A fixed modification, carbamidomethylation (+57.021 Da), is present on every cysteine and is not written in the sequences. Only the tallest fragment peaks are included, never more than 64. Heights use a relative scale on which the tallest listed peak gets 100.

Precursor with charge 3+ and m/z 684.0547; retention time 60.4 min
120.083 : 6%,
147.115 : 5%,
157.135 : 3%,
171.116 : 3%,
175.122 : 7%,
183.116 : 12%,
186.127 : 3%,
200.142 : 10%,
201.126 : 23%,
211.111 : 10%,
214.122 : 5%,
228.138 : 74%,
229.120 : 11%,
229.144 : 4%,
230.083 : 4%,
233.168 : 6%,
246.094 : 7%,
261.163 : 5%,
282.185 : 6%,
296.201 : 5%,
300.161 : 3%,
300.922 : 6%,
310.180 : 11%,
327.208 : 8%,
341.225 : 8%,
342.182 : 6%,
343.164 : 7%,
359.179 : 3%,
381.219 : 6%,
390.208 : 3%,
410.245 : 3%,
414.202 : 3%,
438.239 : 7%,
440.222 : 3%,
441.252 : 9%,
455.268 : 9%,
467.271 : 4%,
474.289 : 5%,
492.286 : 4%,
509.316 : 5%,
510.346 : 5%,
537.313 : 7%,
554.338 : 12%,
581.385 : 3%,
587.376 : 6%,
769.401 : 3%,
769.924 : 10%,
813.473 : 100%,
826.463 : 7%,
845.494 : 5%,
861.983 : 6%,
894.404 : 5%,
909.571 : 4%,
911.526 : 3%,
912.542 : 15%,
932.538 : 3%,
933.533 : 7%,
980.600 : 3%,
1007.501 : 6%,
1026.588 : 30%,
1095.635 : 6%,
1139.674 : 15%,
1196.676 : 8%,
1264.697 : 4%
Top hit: EVVAINDLTDASQLAHLLK
Estimated probability: 99%
Molecular formula: C90H152N24O30 | Explained intensity: 20% | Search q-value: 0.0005 | Measured neutral mass: 2049.142 Da | Order taken from the database: E1-V2, N6-L8, S12-L14, H16-L18
Fragment matches: 201.126 is a(2); 310.180 is b(3)-H2O; 229.120 is b(2); 211.111 is b(2)-H2O; 769.924 is y(14)++; 1196.676 is y(11); 826.463 is y(15)++; 381.219 is b(4)-H2O; 861.983 is y(16)++; 1095.635 is y(10); 147.115 is y(1); 510.346 is y(4); 909.571 is y(8); 980.600 is y(9); 581.385 is y(5); 911.526 is y(17)++

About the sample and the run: Experimental condition: material: bacterial cells; medium: meat simulation medium; time: exponential growth phase. The peptides result from digestion with trypsin. Tandem mass spectra were obtained on Q Exactive HF-X by means of HCD fragmentation.